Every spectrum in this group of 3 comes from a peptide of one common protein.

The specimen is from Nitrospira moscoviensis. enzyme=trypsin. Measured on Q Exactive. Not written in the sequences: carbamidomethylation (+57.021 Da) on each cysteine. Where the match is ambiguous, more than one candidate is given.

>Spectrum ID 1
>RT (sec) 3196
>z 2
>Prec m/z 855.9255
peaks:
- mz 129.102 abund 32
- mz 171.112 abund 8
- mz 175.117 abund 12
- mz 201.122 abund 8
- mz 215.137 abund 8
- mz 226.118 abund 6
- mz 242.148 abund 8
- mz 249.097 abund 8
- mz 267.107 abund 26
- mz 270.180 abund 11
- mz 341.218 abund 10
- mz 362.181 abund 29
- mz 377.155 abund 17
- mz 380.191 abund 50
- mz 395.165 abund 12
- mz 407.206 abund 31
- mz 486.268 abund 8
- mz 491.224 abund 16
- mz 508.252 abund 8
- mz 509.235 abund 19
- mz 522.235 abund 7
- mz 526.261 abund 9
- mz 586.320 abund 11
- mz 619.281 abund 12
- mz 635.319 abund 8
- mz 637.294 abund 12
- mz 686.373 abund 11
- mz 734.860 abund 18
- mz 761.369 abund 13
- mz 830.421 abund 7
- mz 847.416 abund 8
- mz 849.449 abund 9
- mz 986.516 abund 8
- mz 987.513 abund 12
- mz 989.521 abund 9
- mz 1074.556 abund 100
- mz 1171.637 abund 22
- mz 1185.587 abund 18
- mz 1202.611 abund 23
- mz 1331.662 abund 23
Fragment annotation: 175.117 -> y1; 215.137 -> a2; 226.118 -> int QP; 249.097 -> int HE-H2O; 267.107 -> int HE; 362.181 -> b3-H2O; 377.155 -> int HEQ-H2O; 380.191 -> b3; 395.165 -> int HEQ; 407.206 -> y3; 491.224 -> b4-H2O; 508.252 -> int IHEQ; 509.235 -> b4; 522.235 -> y4; 619.281 -> b5-H2O; 635.319 -> y5; 637.294 -> b5; 734.860 -> y12^2; 847.416 -> prec-NH3^2; 849.449 -> y7; 1074.556 -> y9; 1185.587 -> y10-NH3; 1202.611 -> y10; 1331.662 -> y11
Possible peptides:
1. EIHEQPQTILDTMR, 99%

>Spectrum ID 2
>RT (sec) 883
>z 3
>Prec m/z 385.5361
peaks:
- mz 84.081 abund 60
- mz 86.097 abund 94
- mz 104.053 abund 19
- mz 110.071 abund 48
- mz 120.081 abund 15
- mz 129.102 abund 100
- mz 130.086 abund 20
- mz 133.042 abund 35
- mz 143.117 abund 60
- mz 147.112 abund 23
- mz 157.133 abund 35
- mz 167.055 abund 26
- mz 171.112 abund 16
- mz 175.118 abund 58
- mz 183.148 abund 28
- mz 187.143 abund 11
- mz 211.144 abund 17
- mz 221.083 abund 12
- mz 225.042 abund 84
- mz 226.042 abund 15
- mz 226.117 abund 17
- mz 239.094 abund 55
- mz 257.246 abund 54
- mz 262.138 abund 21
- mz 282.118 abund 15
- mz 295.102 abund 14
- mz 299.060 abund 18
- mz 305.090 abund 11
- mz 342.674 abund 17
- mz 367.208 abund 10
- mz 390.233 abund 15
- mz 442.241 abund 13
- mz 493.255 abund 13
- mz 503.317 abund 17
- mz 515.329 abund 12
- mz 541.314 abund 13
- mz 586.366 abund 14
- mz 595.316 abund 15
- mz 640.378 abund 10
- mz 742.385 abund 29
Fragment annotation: 84.081 -> K-NH3 immonium; 86.097 -> L/I immonium; 110.071 -> H immonium; 129.102 -> y1-H2O; 130.086 -> y1-NH3; 133.042 -> C(cam) immonium; 147.112 -> y1; 305.090 -> b3; 367.208 -> y3-H2O; 442.241 -> y4; 541.314 -> y5; 640.378 -> y6
Possible peptides:
1. SGCPLVVGHTK, 99%

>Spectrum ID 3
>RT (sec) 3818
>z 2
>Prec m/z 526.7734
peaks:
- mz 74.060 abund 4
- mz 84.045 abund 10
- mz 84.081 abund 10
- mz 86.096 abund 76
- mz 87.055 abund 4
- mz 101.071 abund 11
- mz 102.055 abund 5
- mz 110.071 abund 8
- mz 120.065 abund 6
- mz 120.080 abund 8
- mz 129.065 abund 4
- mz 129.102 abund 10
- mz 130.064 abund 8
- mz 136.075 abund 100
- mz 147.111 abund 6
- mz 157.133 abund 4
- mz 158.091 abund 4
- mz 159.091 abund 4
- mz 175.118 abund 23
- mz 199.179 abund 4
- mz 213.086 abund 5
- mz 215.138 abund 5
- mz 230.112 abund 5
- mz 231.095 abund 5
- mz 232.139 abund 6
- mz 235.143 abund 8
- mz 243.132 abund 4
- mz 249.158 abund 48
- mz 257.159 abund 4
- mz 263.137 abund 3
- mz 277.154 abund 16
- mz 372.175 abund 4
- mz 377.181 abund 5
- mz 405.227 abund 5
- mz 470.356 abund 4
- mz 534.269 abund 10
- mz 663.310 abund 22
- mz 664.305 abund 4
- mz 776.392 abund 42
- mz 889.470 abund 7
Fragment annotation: 84.045 -> E-H2O immonium; 86.096 -> L/I immonium; 102.055 -> E immonium; 136.075 -> Y immonium; 158.091 -> y1-NH3; 175.118 -> y1; 215.138 -> int LE-CO; 243.132 -> int LE; 249.158 -> a2; 257.159 -> y2-NH3; 277.154 -> b2; 372.175 -> int LEE; 405.227 -> y3; 534.269 -> y4; 663.310 -> y5; 776.392 -> y6; 889.470 -> y7
Possible peptides:
1. YLLEEMVR, 99%

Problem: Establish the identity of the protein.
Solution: Glutamine--fructose-6-phosphate aminotransferase [isomerizing] (glmS, A0A0K2GGT3).

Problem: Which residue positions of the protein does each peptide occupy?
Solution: SGCPLVVGHTK (174-184), EIHEQPQTILDTMR (255-268), YLLEEMVR (313-320).

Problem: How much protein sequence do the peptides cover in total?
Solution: The sequence coverage is 33 of 609 residues, equal to 5%.